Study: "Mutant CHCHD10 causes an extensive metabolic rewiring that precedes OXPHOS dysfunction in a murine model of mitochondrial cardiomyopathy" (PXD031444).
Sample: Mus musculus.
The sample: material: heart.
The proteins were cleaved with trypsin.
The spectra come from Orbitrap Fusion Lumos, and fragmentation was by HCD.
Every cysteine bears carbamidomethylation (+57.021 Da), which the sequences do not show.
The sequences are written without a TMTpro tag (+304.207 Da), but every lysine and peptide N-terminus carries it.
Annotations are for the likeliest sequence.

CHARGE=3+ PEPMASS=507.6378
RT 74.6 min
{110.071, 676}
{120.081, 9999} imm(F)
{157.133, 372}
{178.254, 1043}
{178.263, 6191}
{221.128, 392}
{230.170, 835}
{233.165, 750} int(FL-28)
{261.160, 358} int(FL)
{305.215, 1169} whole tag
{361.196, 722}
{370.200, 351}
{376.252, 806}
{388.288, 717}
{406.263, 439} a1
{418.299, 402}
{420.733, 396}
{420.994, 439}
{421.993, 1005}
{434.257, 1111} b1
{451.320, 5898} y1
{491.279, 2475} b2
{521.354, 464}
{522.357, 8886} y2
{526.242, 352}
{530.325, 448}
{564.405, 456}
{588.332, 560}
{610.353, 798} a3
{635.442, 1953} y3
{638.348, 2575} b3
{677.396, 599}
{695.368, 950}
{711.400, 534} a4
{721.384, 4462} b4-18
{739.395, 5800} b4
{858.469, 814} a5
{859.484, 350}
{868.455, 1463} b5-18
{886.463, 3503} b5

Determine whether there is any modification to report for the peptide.
None to report.

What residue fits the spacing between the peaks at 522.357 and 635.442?
The distance between the peaks is 113.085, which fits the residue mass of leucine or isoleucine (L/I), 113.084.

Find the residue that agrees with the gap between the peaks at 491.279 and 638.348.
The residue matching the gap of 147.069 is phenylalanine (F), residue mass 147.068.

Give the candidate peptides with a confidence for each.
EGFTFLAK
Confidence: high
Lower-ranked matches: n/a

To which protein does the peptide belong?
Ubiquitin-like modifier-activating enzyme ATG7 (Atg7, Q9D906), residues 655 to 662.

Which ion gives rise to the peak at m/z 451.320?
The ion at m/z 451.320 is y1, corresponding to the last residue (K), charge 1+.

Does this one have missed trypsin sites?
Count: 0.